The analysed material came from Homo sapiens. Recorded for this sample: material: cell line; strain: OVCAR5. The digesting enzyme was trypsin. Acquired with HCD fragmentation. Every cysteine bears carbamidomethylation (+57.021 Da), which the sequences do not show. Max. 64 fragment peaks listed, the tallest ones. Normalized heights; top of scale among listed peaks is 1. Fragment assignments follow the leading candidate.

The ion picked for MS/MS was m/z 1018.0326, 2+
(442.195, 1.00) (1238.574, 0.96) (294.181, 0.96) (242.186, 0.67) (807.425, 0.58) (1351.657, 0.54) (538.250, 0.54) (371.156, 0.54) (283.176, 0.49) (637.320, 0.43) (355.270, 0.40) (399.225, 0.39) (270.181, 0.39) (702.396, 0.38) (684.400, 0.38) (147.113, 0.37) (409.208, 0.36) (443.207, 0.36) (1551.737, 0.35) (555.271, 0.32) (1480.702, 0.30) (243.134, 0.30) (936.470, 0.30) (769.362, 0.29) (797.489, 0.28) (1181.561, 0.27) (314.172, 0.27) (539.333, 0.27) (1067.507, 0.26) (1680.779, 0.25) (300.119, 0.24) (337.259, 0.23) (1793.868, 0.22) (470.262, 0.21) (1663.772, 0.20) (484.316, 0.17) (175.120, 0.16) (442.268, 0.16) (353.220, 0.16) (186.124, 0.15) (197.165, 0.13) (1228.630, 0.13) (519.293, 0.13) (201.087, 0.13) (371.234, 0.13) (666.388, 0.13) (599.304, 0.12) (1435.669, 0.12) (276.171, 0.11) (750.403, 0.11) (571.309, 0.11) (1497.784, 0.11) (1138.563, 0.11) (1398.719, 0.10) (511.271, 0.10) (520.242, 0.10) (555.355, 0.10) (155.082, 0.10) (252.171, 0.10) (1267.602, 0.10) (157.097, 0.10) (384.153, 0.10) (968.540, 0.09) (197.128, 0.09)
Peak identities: [(147.113, "y1"), (294.181, "y2"), (409.208, "y3"), (538.250, "y4"), (637.320, "y5"), (750.403, "y6"), (807.425, "y7"), (936.470, "y8"), (1067.507, "y9"), (1181.561, "y10"), (1238.574, "y11"), (1351.657, "y12"), (1480.702, "y13"), (1551.737, "y14"), (1680.779, "y15"), (1793.868, "y16"), (242.186, "b2"), (355.270, "b3"), (484.316, "b4"), (555.355, "b5"), (684.400, "b6"), (968.540, "b9"), (1228.630, "b11"), (1398.719, "b13"), (276.171, "y2-H2O"), (520.242, "y4-H2O"), (337.259, "b3-H2O"), (666.388, "b6-H2O"), (201.087, "internal-EA"), (243.134, "internal-LE"), (270.181, "internal-GLV"), (314.172, "internal-LEA"), (399.225, "internal-Q(deam)GLV"), (442.268, "internal-KLEA")]
Possible peptides: {"LKLEAELGNMQ(deam)GLVEDFK": "90%"}
Chemical formula: C90H147N21O30S
Precursor error: +8.0 ppm
Share of listed intensity explained: 62%
From protein: Keratin, type II cytoskeletal 8 (KRT8, P05787)
Organism: Homo sapiens
Measured neutral mass: 2034.051 Da
Stretches of unproven order: L1-K2